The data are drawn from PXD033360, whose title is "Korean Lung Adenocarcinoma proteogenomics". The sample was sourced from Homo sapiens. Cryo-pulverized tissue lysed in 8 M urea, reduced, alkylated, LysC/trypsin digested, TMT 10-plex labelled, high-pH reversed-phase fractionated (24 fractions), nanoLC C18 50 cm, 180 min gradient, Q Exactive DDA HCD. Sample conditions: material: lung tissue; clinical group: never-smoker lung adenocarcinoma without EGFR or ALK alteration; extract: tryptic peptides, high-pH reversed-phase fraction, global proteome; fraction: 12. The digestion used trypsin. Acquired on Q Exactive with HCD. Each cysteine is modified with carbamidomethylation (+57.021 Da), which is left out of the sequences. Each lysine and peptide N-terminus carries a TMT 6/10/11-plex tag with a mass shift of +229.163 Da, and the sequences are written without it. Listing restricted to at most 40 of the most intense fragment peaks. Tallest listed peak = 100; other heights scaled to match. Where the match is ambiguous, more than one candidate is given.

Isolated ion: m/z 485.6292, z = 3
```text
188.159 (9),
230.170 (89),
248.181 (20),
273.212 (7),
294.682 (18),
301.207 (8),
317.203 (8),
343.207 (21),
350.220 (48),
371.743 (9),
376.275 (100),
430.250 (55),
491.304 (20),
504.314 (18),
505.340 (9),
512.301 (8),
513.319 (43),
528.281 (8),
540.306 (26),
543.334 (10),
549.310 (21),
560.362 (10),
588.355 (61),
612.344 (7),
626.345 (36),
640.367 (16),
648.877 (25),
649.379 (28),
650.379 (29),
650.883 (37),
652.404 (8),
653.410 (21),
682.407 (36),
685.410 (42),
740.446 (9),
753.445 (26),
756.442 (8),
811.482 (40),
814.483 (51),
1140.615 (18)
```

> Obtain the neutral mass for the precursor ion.
1453.866 Da = 3 × (m/z − 1.00728).

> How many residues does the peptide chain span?
9 residues long.

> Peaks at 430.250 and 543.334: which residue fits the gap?
The residue mass of leucine or isoleucine (L/I) is 113.084, which matches the gap of 113.084.

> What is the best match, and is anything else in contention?
AELRAPPDK (prob. 99%)

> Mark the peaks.
* 230.17 = tag ion
* 273.21 = a1
* 294.68 = y3++
* 301.21 = b1
* 343.21 = y4++
* 350.22 = b4++
* 376.28 = y1
* 430.25 = b2
* 491.30 = y2
* 504.31 = y7-H2O++
* 513.32 = y7++
* 540.31 = b8++
* 543.33 = b3
* 588.36 = y3
* 682.41 = b4-NH3
* 685.41 = y4
* 753.45 = b5-NH3
* 756.44 = y5

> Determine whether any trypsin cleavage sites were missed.
1, after R4.

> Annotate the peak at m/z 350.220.
The ion b4++ gives the peak at m/z 350.220; it corresponds to the first 4 residues (AELR), charge 2+.

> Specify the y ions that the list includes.
y1, y2, y3, y4, y5 and y7.